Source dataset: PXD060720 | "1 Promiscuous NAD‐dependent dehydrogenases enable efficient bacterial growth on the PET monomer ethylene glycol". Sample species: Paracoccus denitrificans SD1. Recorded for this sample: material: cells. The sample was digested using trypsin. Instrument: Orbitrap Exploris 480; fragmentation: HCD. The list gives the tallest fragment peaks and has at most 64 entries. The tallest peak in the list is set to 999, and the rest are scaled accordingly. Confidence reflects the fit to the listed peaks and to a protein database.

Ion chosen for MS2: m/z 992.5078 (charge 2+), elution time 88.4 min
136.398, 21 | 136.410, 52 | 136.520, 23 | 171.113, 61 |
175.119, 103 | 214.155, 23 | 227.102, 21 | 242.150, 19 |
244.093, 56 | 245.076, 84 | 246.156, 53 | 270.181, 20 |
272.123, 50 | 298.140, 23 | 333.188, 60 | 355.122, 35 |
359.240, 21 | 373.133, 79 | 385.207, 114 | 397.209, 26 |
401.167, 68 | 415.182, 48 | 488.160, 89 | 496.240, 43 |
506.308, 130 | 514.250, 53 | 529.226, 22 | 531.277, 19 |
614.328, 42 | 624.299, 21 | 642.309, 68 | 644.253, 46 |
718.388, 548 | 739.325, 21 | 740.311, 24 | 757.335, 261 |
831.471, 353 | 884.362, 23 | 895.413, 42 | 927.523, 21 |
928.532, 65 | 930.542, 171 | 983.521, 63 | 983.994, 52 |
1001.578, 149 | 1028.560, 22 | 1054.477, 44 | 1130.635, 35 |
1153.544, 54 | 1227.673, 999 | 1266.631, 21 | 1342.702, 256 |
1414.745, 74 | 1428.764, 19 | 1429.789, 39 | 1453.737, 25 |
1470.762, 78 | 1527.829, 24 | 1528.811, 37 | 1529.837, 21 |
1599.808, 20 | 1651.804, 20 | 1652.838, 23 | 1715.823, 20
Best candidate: IGVDEQDPEAVLPDFIAR
Probability correct: 99%
Other contenders: nothing close
Theoretical neutral mass: 1982.9949 Da | Precursor error: +3.1 ppm | Intensity explained: 82% | Bond coverage: 14 of 17 | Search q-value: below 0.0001 | Protein: tRNA-dihydrouridine(20/20a) synthase (dusA, A1B1X7) | Residues: 138-155 | Taxon: Paracoccus denitrificans | Order taken from the database: I1-G2, P8-E9, P13-D14
Fragment annotation:
m/z 171.113: b2
m/z 175.119: y1
m/z 227.102: internal-PE
m/z 244.093: internal-QD
m/z 245.076: internal-DE
m/z 246.156: y2
m/z 270.181: b3
m/z 272.123: internal-GVD
m/z 298.140: internal-PEA
m/z 359.240: y3
m/z 373.133: internal-DEQ
m/z 385.207: b4
m/z 397.209: internal-PEAV
m/z 401.167: internal-GVDE
m/z 488.160: internal-DEQD
m/z 496.240: b5-H2O
m/z 506.308: y4
m/z 514.250: b5
m/z 624.299: b6-H2O
m/z 642.309: b6
m/z 718.388: y6
m/z 739.325: b7-H2O
m/z 740.311: b7-NH3
m/z 757.335: b7
m/z 831.471: y7
m/z 930.542: y8
m/z 983.994: prec-NH3 2+
m/z 1001.578: y9
m/z 1054.477: b10
m/z 1153.544: b11
m/z 1227.673: y11
m/z 1266.631: b12
m/z 1342.702: y12
m/z 1453.737: y13-NH3
m/z 1470.762: y13
m/z 1599.808: y14